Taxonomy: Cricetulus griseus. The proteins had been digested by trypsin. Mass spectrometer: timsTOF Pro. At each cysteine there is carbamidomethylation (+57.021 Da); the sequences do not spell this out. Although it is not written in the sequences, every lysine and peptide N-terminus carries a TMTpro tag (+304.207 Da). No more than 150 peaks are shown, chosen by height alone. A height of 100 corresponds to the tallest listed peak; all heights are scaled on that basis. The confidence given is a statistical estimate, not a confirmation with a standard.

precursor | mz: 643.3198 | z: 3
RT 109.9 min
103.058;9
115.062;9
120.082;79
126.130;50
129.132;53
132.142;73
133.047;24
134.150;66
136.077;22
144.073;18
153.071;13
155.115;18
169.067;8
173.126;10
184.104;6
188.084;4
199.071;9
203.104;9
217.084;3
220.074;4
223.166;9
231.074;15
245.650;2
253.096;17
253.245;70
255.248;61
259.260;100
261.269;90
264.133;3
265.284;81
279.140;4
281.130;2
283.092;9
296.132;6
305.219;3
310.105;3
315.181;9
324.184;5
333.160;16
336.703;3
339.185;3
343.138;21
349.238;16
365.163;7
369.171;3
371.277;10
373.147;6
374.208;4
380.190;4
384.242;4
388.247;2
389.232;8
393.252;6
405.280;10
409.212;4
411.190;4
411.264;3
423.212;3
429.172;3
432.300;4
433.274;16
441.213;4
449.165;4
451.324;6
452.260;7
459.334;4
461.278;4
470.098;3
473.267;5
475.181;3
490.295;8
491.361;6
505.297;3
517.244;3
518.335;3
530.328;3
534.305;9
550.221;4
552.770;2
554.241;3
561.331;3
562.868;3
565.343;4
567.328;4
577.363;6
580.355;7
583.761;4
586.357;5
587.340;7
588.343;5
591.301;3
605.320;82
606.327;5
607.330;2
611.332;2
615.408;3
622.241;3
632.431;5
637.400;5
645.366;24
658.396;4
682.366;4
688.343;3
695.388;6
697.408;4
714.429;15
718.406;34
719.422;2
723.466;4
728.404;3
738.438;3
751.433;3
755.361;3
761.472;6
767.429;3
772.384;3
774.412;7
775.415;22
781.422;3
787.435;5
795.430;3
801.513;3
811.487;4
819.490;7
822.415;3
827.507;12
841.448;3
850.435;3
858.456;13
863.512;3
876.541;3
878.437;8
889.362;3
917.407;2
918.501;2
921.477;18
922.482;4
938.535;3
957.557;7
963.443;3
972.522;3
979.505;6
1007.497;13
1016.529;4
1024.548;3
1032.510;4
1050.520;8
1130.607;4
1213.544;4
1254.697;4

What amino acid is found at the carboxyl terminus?
It is arginine (R).

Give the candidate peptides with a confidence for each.
QGDLCEFEGNLVSR, 0.99

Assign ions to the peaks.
[(605.320, "b3"), (120.082, "F immonium"), (132.142, "reporter"), (134.150, "reporter"), (129.132, "reporter"), (126.130, "reporter"), (718.406, "b4"), (645.366, "y6"), (921.477, "y8"), (433.274, "b1"), (405.280, "a1"), (1050.520, "y9"), (878.437, "b5"), (490.295, "b2"), (774.412, "y7"), (473.267, "b2-NH3"), (606.327, "b3 M+1"), (922.482, "y8 M+1"), (1032.510, "y9-H2O"), (607.330, "b3 M+2")]

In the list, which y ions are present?
y6, y7, y8 and y9.

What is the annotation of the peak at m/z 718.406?
m/z 718.406, ion b4, the first 4 residues (QGDL), charge 1+.